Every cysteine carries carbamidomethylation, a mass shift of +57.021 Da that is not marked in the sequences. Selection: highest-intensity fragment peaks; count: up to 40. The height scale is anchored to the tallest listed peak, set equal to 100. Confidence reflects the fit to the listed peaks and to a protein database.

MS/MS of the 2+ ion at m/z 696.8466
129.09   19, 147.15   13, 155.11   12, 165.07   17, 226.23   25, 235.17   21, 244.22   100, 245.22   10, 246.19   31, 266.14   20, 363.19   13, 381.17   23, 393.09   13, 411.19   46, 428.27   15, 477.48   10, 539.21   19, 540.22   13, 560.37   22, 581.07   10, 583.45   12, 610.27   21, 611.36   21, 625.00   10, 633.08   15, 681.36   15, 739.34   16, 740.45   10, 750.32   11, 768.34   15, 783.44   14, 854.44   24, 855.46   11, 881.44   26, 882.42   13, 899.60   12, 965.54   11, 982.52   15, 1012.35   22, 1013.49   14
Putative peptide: CLHQAASMIHPK
Conf.: near certain
Next best: none
Molecular formula: C59H97N19O16S2; Calculated mass: 1391.6802 Da; Mass error: -1.1 ppm; Explained intensity: 69%; Stretches of unproven order: C1-L2, M8-I9
Fragment annotation:
129.09: y1-H2O
147.15: y1
226.23: y2-H2O
244.22: y2
246.19: a2
363.19: y3-H2O
381.17: y3
393.09: b3-H2O
411.19: b3
539.21: b4
560.37: y10^2
610.27: b5
681.36: b6
750.32: b7-H2O
768.34: b7
783.44: y7
854.44: y8
855.46: y8 iso1
881.44: b8-H2O
882.42: b8-H2O iso1
982.52: y9
1012.35: b9
1013.49: b9 iso1

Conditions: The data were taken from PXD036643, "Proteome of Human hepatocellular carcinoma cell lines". Source organism: Homo sapiens. Sample conditions: run type: fraction series; strain: HCCLM3; material: cultured cells; health: hepatocellular carcinoma; medium: DMEM with 10% fetal bovine serum; extract: whole-cell lysate tryptic peptides, high-pH reversed-phase fractionated; fraction: 5. Digested with trypsin. Instrument: Q Exactive HF; fragmentation: HCD. The fragment scans are low resolution (about ±0.5 m/z).